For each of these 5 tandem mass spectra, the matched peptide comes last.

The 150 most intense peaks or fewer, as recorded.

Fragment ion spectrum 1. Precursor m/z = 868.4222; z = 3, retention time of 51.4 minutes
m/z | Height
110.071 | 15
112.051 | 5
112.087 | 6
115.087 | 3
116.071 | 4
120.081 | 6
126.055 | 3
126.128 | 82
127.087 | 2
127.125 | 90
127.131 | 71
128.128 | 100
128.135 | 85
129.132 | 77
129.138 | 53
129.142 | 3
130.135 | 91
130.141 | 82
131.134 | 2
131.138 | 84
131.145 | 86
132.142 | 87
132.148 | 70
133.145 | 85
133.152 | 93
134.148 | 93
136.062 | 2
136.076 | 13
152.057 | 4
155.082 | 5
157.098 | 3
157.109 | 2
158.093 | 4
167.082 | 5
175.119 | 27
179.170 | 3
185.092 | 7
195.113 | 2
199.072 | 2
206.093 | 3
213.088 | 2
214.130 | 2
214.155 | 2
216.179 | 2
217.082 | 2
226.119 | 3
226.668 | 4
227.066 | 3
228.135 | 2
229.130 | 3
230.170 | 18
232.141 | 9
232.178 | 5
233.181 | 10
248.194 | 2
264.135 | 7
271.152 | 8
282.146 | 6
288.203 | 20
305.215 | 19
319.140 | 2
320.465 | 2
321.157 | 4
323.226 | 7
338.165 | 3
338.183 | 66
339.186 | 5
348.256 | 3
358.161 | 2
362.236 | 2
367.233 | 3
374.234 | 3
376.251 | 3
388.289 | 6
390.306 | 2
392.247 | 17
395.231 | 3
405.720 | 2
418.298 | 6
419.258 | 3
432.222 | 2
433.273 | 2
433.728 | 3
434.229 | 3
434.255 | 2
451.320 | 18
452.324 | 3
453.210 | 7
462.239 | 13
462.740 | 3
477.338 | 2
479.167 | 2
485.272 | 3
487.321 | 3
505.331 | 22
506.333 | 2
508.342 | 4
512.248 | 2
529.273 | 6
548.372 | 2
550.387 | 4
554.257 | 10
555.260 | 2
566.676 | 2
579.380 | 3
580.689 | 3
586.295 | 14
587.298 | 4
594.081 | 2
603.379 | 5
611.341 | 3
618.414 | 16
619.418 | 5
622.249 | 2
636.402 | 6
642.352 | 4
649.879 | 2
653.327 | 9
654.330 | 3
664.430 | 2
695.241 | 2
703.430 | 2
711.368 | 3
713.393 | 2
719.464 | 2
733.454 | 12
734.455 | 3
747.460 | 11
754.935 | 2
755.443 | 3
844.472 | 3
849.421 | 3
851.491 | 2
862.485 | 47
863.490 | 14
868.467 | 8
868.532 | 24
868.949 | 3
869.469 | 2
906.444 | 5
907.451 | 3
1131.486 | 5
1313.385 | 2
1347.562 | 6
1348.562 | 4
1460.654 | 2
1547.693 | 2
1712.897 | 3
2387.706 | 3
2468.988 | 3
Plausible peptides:
1. (+304.21)-SILEDPPSISEGC(+47.98)GGRVTDYR (fairly confident)
Ion assignments: imm(R-NH3) = 112.087, tag reporter = 126.128, tag reporter = 127.125, tag reporter = 127.131, tag reporter = 128.128, tag reporter = 128.135, tag reporter = 129.132, tag reporter = 129.138, tag reporter = 129.142, tag reporter = 130.135, tag reporter = 130.141, tag reporter = 131.134, tag reporter = 131.138, tag reporter = 131.145, tag reporter = 132.142, tag reporter = 132.148, tag reporter = 133.145, tag reporter = 133.152, tag reporter = 134.148, imm(Y) = 136.076, internal-PS-CO = 157.098, y(1)-H2O = 157.109, y(1)-NH3 = 158.093, internal-PS-H2O = 167.082, y(1) = 175.119, internal-PS = 185.092, internal-PP = 195.113, internal-SE-H2O = 199.072, internal-DP = 213.088, internal-GR = 214.130, internal-SE = 217.082, internal-PPS-H2O = 264.135, internal-GGR = 271.152, internal-PPS = 282.146, intact tag = 305.215, y(2)-NH3 = 321.157, y(2) = 338.183, y(2) 13C = 339.186, internal-LED = 358.161, b(1) = 392.247, internal-PPSI = 395.231, y(7)²⁺ = 433.728, y(7)²⁺ 13C = 434.229, y(3) = 453.210, y(8)²⁺ = 462.239, y(8)²⁺ 13C = 462.740, a(2) = 477.338, b(2)-H2O = 487.321, b(2) = 505.331, b(2) 13C = 506.333, y(4) = 554.257, y(4) 13C = 555.260, b(3) = 618.414, b(3) 13C = 619.418, y(11)-NH3²⁺ = 622.249, y(5) = 653.327, y(5) 13C = 654.330, a(4) = 719.464, b(4) = 747.460, b(5)-H2O = 844.472, y(7)-NH3 = 849.421, b(5) = 862.485, b(5) 13C = 863.490, y(8)-NH3 = 906.444, y(8)-NH3 13C = 907.451, y(10) = 1131.486, y(12) = 1347.562, y(12) 13C = 1348.562, y(13) = 1460.654

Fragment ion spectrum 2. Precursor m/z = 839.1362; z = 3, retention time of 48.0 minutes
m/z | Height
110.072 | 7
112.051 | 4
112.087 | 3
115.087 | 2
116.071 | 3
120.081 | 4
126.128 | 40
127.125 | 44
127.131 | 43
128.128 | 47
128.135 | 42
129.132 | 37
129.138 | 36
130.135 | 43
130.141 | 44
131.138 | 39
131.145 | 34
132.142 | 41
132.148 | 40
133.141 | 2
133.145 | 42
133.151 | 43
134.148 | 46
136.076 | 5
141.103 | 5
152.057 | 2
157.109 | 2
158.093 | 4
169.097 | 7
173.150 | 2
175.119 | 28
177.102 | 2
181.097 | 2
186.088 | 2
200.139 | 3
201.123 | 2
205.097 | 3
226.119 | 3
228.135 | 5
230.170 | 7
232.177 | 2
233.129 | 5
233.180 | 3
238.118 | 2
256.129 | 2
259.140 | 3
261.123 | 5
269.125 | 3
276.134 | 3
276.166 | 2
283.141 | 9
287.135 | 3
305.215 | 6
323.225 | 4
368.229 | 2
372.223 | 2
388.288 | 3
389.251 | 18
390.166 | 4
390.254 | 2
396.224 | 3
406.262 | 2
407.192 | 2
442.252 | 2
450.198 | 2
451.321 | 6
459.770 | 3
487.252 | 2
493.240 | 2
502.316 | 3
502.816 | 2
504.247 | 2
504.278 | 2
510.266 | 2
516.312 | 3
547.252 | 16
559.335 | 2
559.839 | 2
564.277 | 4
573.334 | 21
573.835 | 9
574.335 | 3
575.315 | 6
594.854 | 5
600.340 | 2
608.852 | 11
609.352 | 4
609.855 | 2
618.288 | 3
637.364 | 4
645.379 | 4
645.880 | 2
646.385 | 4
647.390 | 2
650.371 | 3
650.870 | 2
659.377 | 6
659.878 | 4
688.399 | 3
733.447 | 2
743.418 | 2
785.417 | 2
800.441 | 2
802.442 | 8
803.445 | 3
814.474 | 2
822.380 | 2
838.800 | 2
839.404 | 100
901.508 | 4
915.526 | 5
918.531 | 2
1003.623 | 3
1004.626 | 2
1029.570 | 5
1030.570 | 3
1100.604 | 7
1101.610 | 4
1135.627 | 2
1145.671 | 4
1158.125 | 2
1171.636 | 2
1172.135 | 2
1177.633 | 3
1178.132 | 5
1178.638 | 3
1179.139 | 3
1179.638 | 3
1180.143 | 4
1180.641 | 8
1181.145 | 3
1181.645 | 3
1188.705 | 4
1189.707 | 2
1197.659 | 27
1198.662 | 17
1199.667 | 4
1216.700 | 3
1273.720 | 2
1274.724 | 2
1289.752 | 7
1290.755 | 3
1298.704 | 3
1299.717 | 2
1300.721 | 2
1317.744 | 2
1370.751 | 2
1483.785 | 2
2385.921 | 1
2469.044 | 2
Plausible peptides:
1. (+304.21)-TRTPASINATPANINLADLTR isolated at M+1 (confident)
Ion assignments: imm(R-NH3) = 112.087, tag reporter = 126.128, tag reporter = 127.125, tag reporter = 127.131, tag reporter = 128.128, tag reporter = 128.135, tag reporter = 129.132, tag reporter = 129.138, tag reporter = 130.135, tag reporter = 130.141, tag reporter = 131.138, tag reporter = 131.145, tag reporter = 132.142, tag reporter = 132.148, tag reporter = 133.141, tag reporter = 133.145, tag reporter = 133.151, tag reporter = 134.148, internal-PA-CO = 141.103, y(1)-H2O = 157.109, y(1)-NH3 = 158.093, internal-PA = 169.097, y(1) = 175.119, internal-NA = 186.088, internal-IN-CO = 200.139, internal-SI = 201.123, internal-IN = 228.135, internal-PAS-H2O = 238.118, internal-PAS = 256.129, y(2)-NH3 = 259.140, internal-NAT-H2O = 269.125, y(2) = 276.166, internal-PAN = 283.141, internal-NAT = 287.135, intact tag = 305.215, y(3)-NH3 = 372.223, y(3) = 389.251, y(3) 13C = 390.254, internal-PANI = 396.224, b(1) = 406.262, b(6)²⁺ = 459.770, y(4)-NH3 = 487.252, y(4) = 504.278, internal-PANIN = 510.266, b(7)²⁺ = 516.312, b(8)²⁺ = 573.334, b(8)²⁺ 13C = 573.835, b(8)²⁺ 13C2 = 574.335, y(5) = 575.315, b(9)-NH3²⁺ = 600.340, b(9)²⁺ = 608.852, b(9)²⁺ 13C = 609.352, b(9)²⁺ 13C2 = 609.855, b(10)-H2O²⁺ = 650.371, b(10)-H2O²⁺ 13C = 650.870, b(10)²⁺ = 659.377, b(10)²⁺ 13C = 659.878, y(6) = 688.399, b(12)²⁺ = 743.418, y(7)-NH3 = 785.417, b(13)²⁺ = 800.441, y(7) = 802.442, y(7) 13C = 803.445, b(5)-NH3 = 814.474, prec³⁺ = 838.800, b(6)-NH3 = 901.508, y(8) = 915.526, b(6) = 918.531, y(9) = 1029.570, y(9) 13C = 1030.570, y(10) = 1100.604, y(10) 13C = 1101.610, y(11)-NH3 = 1180.641, y(11)-NH3 13C = 1181.645, a(9) = 1188.705, a(9) 13C = 1189.707, y(11) = 1197.659, y(11) 13C = 1198.662, y(11) 13C2 = 1199.667, b(9) = 1216.700, a(10) = 1289.752, a(10) 13C = 1290.755, y(12) = 1298.704, y(12) 13C = 1299.717, y(12) 13C2 = 1300.721, b(10) = 1317.744, y(14) = 1483.785

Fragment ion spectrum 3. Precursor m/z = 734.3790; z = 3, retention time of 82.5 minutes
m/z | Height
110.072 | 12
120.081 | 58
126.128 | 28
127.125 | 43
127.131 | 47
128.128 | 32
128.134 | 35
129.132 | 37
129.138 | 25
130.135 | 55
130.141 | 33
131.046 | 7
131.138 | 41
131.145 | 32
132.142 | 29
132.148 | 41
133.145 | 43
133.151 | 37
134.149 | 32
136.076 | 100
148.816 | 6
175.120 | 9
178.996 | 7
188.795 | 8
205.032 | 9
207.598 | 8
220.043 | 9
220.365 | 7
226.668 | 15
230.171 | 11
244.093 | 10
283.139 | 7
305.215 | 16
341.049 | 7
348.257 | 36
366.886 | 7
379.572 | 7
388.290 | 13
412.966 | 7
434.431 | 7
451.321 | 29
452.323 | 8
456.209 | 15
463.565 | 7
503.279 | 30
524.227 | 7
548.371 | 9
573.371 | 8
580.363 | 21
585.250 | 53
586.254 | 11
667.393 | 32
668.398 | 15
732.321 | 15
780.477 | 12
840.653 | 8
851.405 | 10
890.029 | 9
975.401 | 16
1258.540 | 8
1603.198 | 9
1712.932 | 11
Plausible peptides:
1. (+304.21)-C(+47.98)EFQDAYVLLSEK(+304.21) (fairly confident)
Ion assignments: imm(F) = 120.081, tag reporter = 126.128, tag reporter = 127.125, tag reporter = 127.131, tag reporter = 128.128, tag reporter = 128.134, tag reporter = 129.132, tag reporter = 129.138, tag reporter = 130.135, tag reporter = 130.141, tag reporter = 131.138, tag reporter = 131.145, tag reporter = 132.142, tag reporter = 132.148, tag reporter = 133.145, tag reporter = 133.151, tag reporter = 134.149, imm(Y) = 136.076, internal-QD = 244.093, intact tag = 305.215, y(1) = 451.321, y(1) 13C = 452.323, b(1) = 456.209, y(2) = 580.363, b(2) = 585.250, b(2) 13C = 586.254, y(3) = 667.393, y(3) 13C = 668.398, b(3) = 732.321, y(4) = 780.477, b(5) = 975.401

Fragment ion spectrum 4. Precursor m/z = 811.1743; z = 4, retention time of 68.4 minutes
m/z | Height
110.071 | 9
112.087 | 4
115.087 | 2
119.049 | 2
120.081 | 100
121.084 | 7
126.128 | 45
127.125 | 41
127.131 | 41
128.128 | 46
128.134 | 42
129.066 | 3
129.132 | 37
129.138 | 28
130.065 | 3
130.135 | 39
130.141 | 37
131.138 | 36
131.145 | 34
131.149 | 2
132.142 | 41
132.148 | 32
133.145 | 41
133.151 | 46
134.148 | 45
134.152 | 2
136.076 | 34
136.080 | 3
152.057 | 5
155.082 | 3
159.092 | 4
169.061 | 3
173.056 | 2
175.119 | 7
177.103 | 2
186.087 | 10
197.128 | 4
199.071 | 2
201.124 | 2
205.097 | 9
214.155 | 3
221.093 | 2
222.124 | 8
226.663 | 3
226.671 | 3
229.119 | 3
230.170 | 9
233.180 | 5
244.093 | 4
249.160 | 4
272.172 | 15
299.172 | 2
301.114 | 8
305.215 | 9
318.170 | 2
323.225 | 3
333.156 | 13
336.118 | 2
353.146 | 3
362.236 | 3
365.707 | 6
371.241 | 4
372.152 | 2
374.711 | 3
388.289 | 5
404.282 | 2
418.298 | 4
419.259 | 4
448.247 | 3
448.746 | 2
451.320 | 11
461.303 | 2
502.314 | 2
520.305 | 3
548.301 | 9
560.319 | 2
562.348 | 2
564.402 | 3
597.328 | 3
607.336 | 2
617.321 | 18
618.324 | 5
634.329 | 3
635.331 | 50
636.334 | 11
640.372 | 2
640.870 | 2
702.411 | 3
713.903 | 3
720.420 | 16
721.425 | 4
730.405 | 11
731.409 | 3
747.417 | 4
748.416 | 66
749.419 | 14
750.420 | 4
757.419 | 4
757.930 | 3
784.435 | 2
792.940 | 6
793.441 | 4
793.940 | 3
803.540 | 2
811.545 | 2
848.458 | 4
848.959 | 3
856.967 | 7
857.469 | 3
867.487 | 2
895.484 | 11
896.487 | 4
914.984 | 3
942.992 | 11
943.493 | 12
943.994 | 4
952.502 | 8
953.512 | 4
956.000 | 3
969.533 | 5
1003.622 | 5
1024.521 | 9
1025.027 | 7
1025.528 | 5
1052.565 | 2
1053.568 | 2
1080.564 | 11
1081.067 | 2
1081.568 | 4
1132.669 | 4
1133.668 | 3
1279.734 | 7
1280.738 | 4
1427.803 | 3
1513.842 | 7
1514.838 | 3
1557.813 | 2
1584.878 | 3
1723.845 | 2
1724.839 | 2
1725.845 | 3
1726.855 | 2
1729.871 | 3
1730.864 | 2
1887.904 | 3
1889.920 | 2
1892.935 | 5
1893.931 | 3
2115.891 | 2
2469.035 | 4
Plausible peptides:
1. (+304.21)-GGESIFGQLYGDQASFFEAEK(+304.21)VPR isolated at M+1 (confident)
Ion assignments: imm(R-NH3) = 112.087, imm(F) = 120.081, imm(F) 13C = 121.084, tag reporter = 126.128, tag reporter = 127.125, tag reporter = 127.131, tag reporter = 128.128, tag reporter = 128.134, tag reporter = 129.132, tag reporter = 129.138, tag reporter = 130.135, tag reporter = 130.141, tag reporter = 131.138, tag reporter = 131.145, tag reporter = 131.149, tag reporter = 132.142, tag reporter = 132.148, tag reporter = 133.145, tag reporter = 133.151, tag reporter = 134.148, tag reporter = 134.152, imm(Y) = 136.076, internal-GD = 173.056, y(1) = 175.119, internal-FG-CO = 177.103, internal-GQ = 186.087, internal-VP = 197.128, internal-SI = 201.124, internal-FG = 205.097, internal-YG = 221.093, internal-DQ = 244.093, y(2) = 272.172, internal-GQL = 299.172, internal-GDQ = 301.114, intact tag = 305.215, internal-FGQ = 333.156, internal-YGD = 336.118, b(1) = 362.236, y(3) = 371.241, internal-GDQA = 372.152, b(2) = 419.259, y(6)²⁺ = 502.314, a(3) = 520.305, b(3) = 548.301, internal-EK(+304.21) = 562.348, a(4) = 607.336, b(4)-H2O = 617.321, b(4)-H2O 13C = 618.324, b(4) = 635.331, b(4) 13C = 636.334, y(8)²⁺ = 640.372, y(8)²⁺ 13C = 640.870, y(9)²⁺ = 713.903, a(5) = 720.420, a(5) 13C = 721.425, b(5)-H2O = 730.405, b(5)-H2O 13C = 731.409, b(5) = 748.416, b(5) 13C = 749.419, b(5) 13C2 = 750.420, y(10)²⁺ = 757.419, y(11)²⁺ = 792.940, y(11)²⁺ 13C = 793.441, y(11)²⁺ 13C2 = 793.940, y(4) = 803.540, y(12)-NH3²⁺ = 848.458, y(12)-NH3²⁺ 13C = 848.959, y(12)²⁺ = 856.967, y(12)²⁺ 13C = 857.469, a(6) = 867.487, b(6) = 895.484, b(6) 13C = 896.487, y(14)²⁺ = 942.992, y(14)²⁺ 13C = 943.493, y(14)²⁺ 13C2 = 943.994, b(7) = 952.502, b(7) 13C = 953.512, y(6) = 1003.622, y(15)²⁺ = 1024.521, y(15)²⁺ 13C = 1025.027, y(15)²⁺ 13C2 = 1025.528, a(8) = 1052.565, a(8) 13C = 1053.568, b(8) = 1080.564, b(8) 13C = 1081.568, y(7) = 1132.669, y(7) 13C = 1133.668, y(8) = 1279.734, y(8) 13C = 1280.738, y(10) = 1513.842, y(10) 13C = 1514.838, y(11) = 1584.878

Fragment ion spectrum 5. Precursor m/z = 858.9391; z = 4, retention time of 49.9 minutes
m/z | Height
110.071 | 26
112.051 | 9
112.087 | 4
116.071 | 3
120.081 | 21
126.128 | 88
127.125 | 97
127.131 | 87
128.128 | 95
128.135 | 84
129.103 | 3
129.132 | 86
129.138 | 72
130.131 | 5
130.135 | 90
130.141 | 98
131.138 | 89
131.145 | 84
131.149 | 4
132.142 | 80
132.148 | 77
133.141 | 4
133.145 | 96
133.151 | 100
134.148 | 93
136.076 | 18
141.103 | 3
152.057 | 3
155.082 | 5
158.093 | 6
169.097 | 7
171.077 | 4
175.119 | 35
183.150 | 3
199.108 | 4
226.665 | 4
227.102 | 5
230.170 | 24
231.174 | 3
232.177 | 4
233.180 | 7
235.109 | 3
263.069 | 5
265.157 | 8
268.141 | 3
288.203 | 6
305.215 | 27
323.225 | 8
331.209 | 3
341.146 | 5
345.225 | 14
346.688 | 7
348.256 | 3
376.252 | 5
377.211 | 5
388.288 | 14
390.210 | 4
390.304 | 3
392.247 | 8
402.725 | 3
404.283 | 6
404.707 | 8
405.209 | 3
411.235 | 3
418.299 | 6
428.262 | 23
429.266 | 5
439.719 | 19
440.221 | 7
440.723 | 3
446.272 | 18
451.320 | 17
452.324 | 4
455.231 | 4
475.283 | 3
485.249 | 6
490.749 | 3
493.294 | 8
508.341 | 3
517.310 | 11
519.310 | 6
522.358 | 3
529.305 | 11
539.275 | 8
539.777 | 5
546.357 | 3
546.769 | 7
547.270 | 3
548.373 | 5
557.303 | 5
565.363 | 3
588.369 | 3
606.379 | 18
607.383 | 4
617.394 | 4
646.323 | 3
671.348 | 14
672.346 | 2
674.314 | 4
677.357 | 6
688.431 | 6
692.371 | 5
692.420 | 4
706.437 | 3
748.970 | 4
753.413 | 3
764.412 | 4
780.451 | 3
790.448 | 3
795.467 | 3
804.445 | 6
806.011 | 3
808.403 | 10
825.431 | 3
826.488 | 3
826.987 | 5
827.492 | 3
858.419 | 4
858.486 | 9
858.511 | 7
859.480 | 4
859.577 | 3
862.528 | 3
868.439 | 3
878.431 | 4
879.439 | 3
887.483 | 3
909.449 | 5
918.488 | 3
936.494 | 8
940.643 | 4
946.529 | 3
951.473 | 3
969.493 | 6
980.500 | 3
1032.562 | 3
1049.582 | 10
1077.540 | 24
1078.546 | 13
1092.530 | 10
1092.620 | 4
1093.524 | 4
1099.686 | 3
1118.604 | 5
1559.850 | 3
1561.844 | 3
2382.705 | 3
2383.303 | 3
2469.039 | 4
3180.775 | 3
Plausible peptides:
1. (+304.21)-STLM(+15.99)DTLFNTK(+304.21)FESDPATHNEPGVR isolated at M+1 (fairly confident)
2. (+304.21)-STLM(+15.99)DTLFN(+0.98)TK(+304.21)FESDPATHNEPGVR (doubtful)
The extra dalton could be deamidation or an isotope peak.
Ion assignments (top candidate): imm(H) = 110.071, imm(R-NH3) = 112.087, imm(F) = 120.081, tag reporter = 126.128, tag reporter = 127.125, tag reporter = 127.131, tag reporter = 128.128, tag reporter = 128.135, tag reporter = 129.132, tag reporter = 129.138, tag reporter = 130.131, tag reporter = 130.135, tag reporter = 130.141, tag reporter = 131.138, tag reporter = 131.145, tag reporter = 131.149, tag reporter = 132.142, tag reporter = 132.148, tag reporter = 133.141, tag reporter = 133.145, tag reporter = 133.151, tag reporter = 134.148, y(1)-NH3 = 158.093, y(1) = 175.119, intact tag = 305.215, y(3) = 331.209, internal-NEP = 341.146, b(1) = 392.247, y(7)²⁺ = 404.707, y(7)²⁺ 13C = 405.209, y(4)-NH3 = 411.235, y(4) = 428.262, y(4) 13C = 429.266, y(8)²⁺ = 455.231, b(2)-H2O = 475.283, y(9)²⁺ = 490.749, b(2) = 493.294, y(10)²⁺ = 539.275, y(10)²⁺ 13C = 539.777, y(5) = 557.303, b(3)-H2O = 588.369, b(3) = 606.379, b(3) 13C = 607.383, y(6) = 671.348, y(6) 13C = 672.346, b(4) = 753.413, internal-FNTK(+304.21) = 795.467, b(5)-CH4SO = 804.445, y(7) = 808.403, b(5) = 868.439, y(8) = 909.449, b(6)-H2O = 951.473, b(6) = 969.493, y(9) = 980.500, y(10) = 1077.540, y(10) 13C = 1078.546

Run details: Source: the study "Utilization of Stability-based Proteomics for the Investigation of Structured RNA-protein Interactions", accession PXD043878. Sample origin: Homo sapiens. Experimental condition: strain: LNCaP; material: nuclear lysate. The protease used was trypsin. Mass spectrometer Orbitrap Exploris 480, fragmentation HCD.